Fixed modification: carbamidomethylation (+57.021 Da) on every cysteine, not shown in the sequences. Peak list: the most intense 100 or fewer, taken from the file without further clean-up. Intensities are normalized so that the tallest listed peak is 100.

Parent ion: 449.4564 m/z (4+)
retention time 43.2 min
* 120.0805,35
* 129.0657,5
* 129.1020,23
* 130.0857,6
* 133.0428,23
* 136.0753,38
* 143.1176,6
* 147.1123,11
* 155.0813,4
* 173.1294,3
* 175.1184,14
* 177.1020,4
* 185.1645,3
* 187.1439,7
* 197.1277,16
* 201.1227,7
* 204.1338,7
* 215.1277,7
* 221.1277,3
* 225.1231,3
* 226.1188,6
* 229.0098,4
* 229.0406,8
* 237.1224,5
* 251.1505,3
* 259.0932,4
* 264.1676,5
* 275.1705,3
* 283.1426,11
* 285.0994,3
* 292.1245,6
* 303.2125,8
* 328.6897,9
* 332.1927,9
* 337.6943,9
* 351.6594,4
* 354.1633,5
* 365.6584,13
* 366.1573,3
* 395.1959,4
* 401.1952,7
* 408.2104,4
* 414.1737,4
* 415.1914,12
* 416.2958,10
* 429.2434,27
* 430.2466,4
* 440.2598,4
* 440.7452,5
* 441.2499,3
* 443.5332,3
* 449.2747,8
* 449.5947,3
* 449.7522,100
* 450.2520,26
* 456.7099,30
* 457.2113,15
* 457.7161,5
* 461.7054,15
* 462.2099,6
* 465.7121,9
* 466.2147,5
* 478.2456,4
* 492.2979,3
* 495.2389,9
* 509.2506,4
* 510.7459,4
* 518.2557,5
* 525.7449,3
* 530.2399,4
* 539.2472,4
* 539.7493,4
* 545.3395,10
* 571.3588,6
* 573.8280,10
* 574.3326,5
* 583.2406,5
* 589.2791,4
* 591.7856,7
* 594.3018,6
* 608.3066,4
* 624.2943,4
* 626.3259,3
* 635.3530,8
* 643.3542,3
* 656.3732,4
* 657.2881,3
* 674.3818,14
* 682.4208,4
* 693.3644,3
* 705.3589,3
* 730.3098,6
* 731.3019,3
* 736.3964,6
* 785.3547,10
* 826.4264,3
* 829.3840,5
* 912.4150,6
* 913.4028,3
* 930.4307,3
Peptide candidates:
* RCHEFVTFECPGAGK (0.99)
PTMs: only the fixed ones; Formula: C77H115N23O23S2; Error: -0.7 ppm; Explained intensity: 38%; Backbone bonds with an ion: 11 of 14; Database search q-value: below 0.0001; Measured neutral mass: 1793.796 Da; Stretches of unproven order: R1-E4
Identified fragments: 147.1123 -> y1 | 204.1338 -> y2 | 275.1705 -> y3 | 332.1927 -> y4 | 429.2434 -> y5 | 215.1277 -> y5++ | 589.2791 -> y6 | 583.2406 -> b4 | 292.1245 -> b4++ | 730.3098 -> b5 | 365.6584 -> b5++ | 829.3840 -> b6 | 415.1914 -> b6++ | 930.4307 -> b7 | 465.7121 -> b7++ | 539.2472 -> b8++ | 129.1020 -> y1-H2O | 130.0857 -> y1-NH3 | 912.4150 -> b7-H2O | 913.4028 -> b7-NH3 | 456.7099 -> b7-H2O++ | 530.2399 -> b8-H2O++ | 226.1188 -> int. PGA | 283.1426 -> int. PGAG | 414.1737 -> int. HEF | 120.0805 -> immonium F | 133.0428 -> immonium C(cam) | 366.1573 -> b5++ M+1 | 430.2466 -> y5 M+1 | 457.2113 -> b7-H2O++ M+1 | 457.7161 -> b7-H2O++ M+2 | 466.2147 -> b7++ M+1 | 539.7493 -> b8++ M+1

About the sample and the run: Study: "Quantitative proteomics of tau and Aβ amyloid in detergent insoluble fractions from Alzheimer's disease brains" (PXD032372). Organism of origin: Homo sapiens. Sample conditions: material: frontal cortex; clinical group: Alzheimer's disease. Protease for the digest: trypsin. Acquired on Orbitrap Eclipse with HCD.